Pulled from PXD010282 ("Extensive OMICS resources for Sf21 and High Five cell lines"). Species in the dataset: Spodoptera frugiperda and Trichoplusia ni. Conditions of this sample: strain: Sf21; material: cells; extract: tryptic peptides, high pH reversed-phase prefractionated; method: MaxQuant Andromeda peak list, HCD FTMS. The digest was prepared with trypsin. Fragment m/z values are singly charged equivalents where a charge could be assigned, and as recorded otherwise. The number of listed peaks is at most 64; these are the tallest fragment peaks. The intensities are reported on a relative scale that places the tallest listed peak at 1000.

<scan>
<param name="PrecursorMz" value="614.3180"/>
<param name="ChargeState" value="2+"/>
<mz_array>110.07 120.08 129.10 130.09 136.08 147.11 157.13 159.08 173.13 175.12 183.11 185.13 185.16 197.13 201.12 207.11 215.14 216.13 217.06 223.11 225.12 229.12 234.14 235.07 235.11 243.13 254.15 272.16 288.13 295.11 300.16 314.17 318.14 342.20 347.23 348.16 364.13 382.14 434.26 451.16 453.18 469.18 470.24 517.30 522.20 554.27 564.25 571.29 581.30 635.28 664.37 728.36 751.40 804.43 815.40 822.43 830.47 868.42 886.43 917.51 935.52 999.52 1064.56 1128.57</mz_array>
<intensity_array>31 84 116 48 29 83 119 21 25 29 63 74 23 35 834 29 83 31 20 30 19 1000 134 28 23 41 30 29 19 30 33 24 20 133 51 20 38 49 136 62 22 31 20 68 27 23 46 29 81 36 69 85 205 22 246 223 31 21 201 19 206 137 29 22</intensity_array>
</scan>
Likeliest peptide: VELASFM(ox)SISK
How sure: 0.99
Molecular formula: C54H90N12O18S; Matched intensity: 88%; Cleavages seen: 10 of 10; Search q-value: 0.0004; Source protein: alanine transaminase (LOC118272351, A0A9R0D8L3); Position in protein: 332-342; Taxon: Spodoptera frugiperda
Fragment matches: Imm-F 120.08 | y(1)-H2O 129.10 | y(1)-NH3 130.09 | y(1) 147.11 | int(LA-CO) 157.13 | int(AS) 159.08 | int(LA) 185.13 | a(2) 201.12 | int(SF-CO) 207.11 | int(EL-CO) 215.14 | y(2)-H2O 216.13 | int(M(ox)S-H2O) 217.06 | int(EL-H2O) 225.12 | b(2) 229.12 | y(2) 234.14 | int(M(ox)S) 235.07 | int(SF) 235.11 | int(EL) 243.13 | int(LAS-H2O) 254.15 | int(LAS) 272.16 | int(FM(ox)) 295.11 | int(ELA) 314.17 | b(3) 342.20 | y(3) 347.23 | int(M(ox)SI) 348.16 | int(SFM(ox)-H2O) 364.13 | int(SFM(ox)) 382.14 | y(4) 434.26 | int(ASFM(ox)) 453.18 | int(SFM(ox)S) 469.18 | y(5)-CH4SO 517.30 | y(5) 581.30 | y(6)-CH4SO 664.37 | y(6) 728.36 | y(7)-CH4SO 751.40 | y(7) 815.40 | y(8)-CH4SO 822.43 | y(8)-H2O 868.42 | y(8) 886.43 | y(9)-CH4SO 935.52 | y(9) 999.52 | y(10)-CH4SO 1064.56 | y(10) 1128.57